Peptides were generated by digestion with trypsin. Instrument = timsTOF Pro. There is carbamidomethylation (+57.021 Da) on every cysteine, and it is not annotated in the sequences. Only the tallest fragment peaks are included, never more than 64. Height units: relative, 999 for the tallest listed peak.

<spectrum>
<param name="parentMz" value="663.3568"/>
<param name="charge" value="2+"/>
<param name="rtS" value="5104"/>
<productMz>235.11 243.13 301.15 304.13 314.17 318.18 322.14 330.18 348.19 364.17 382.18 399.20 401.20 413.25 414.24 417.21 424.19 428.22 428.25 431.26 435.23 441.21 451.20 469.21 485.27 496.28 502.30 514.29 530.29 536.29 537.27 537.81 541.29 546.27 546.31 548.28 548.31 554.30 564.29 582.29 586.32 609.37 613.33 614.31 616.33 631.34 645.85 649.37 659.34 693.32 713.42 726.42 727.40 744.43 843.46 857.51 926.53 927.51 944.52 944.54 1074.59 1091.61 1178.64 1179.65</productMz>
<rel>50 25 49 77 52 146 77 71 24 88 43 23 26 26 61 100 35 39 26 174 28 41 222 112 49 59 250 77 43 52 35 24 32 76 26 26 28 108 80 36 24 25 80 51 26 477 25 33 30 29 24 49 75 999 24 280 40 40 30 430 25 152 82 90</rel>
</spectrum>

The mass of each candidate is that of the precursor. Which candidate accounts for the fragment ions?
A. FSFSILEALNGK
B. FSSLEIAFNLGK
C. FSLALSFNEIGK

Option: A; peptide: FSFSILEALNGK.

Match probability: 99%
Explained peaks: 318.18: y3; 431.26: y4; 502.30: y5; 631.34: y6; 744.43: y7; 857.51: y8; 944.54: y9; 1091.61: y10; 546.31: y10++; 1178.64: y11; 235.11: b2; 382.18: b3; 469.21: b4; 582.29: b5; 301.15: y3-NH3; 413.25: y4-H2O; 414.24: y4-NH3; 485.27: y5-NH3; 613.33: y6-H2O; 614.31: y6-NH3; 726.42: y7-H2O; 727.40: y7-NH3; 926.53: y9-H2O; 927.51: y9-NH3; 1074.59: y10-NH3; 364.17: b3-H2O; 451.20: b4-H2O; 564.29: b5-H2O; 441.21: a4; 554.30: a5; 243.13: int LE; 304.13: int SFS-H2O; 314.17: int LEA; 322.14: int SFS; 330.18: int FSI-H2O; 348.19: int FSI; 428.22: int EALN; 435.23: int SFSI; 1179.65: y11 isotope